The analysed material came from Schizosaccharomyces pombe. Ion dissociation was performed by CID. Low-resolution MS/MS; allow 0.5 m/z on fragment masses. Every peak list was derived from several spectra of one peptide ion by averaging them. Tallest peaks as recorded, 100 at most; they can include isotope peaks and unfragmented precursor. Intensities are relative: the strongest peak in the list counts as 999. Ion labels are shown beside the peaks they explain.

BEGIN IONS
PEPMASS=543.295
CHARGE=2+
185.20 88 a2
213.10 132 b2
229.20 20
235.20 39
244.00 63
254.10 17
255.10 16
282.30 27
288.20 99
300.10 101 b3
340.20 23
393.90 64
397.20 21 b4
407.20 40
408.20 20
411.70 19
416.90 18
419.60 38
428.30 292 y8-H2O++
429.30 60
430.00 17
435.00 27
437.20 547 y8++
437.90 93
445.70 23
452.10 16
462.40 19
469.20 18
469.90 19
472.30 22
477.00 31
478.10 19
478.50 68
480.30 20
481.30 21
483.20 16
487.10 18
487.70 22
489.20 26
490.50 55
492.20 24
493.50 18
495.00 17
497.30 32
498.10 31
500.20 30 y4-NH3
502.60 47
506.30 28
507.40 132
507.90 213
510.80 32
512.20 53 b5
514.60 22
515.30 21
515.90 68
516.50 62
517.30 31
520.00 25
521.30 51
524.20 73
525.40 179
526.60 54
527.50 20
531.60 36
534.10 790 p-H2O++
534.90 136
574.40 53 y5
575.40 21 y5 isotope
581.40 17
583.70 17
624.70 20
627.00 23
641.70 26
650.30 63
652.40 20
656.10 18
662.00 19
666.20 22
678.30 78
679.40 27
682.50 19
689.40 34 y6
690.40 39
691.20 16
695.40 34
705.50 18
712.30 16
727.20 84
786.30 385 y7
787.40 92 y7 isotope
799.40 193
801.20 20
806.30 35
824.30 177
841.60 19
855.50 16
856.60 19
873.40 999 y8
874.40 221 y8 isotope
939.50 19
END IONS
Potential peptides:
  LVSPDGLQEK (near certain)
Modified residues: none; Elemental formula: C47H80N12O17; Monoisotopic mass: 1084.5764 Da; From protein: Phosphoacetylglucosamine mutase 1 (SPAC13C5.05c, Q09687); Order taken from the database: L1-V2, G6-K10